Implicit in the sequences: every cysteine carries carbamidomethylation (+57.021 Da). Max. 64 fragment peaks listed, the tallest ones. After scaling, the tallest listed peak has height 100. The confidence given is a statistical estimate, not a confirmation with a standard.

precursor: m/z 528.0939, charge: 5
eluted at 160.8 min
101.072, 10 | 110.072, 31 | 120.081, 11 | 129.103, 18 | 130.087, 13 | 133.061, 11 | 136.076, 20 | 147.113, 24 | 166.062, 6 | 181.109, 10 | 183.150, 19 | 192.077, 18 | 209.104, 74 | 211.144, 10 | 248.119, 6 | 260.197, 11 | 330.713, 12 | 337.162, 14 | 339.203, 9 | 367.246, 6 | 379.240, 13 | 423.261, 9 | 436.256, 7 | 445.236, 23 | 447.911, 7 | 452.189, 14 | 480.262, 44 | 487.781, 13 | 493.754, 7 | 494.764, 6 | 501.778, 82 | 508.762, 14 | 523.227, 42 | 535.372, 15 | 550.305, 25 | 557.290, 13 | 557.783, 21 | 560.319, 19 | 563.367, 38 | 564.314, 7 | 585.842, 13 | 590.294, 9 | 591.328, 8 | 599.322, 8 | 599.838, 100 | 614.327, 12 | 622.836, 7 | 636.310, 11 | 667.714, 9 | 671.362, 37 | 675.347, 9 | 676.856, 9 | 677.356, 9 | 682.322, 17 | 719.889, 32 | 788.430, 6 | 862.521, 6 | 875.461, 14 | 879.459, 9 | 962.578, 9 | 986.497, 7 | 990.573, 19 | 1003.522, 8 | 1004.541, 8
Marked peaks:
101.072 → imm. Q
110.072 → imm. H
129.103 → y1-H2O+
130.087 → y1-NH3+
136.076 → imm. Y
147.113 → y1+
181.109 → a2+
183.150 → int LP-CO
209.104 → b2+
211.144 → int LP
260.197 → y2+
337.162 → b3+
339.203 → int PLQ
367.246 → int LPR
423.261 → y3+
436.256 → int PPLQ
445.236 → b8++
447.911 → y11+++
452.189 → b4+
480.262 → y12+++
493.754 → y8-NH3++
501.778 → b9++
523.227 → b5+
550.305 → b10++
557.290 → y9-H2O++
557.783 → y9-NH3++
560.319 → y4+
563.367 → int PRLPV
564.314 → int PPLQQ
591.328 → b11-NH3++
599.838 → b11++
614.327 → y10-NH3++
622.836 → y10++
636.310 → b6+
667.714 → y17+++
671.362 → y11++
675.347 → y5+
719.889 → y12++
788.430 → y6+
875.461 → y7+
986.497 → y8-NH3+
1003.522 → y8+
Best hit: AHQDALPRLPVPPLQQSLDHYLK
Posterior probability: 99%
Lower-ranked matches: none found
Mods: none | Monoisotopic mass: 2635.4235 Da | Mass error: +3.7 ppm | Matched intensity: 79% | Backbone bonds with an ion: 19 of 22 | Protein's organism: Homo sapiens | Order not fixed by the main ion series: A1-H2, P7-R8, L14-Q15

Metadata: Source organism: Homo sapiens. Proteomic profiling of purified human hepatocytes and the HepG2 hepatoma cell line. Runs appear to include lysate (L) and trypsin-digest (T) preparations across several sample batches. Conditions of this sample: method: Q Exactive, LC-MS/MS. Digestion was done with trypsin. Dissociation method: HCD.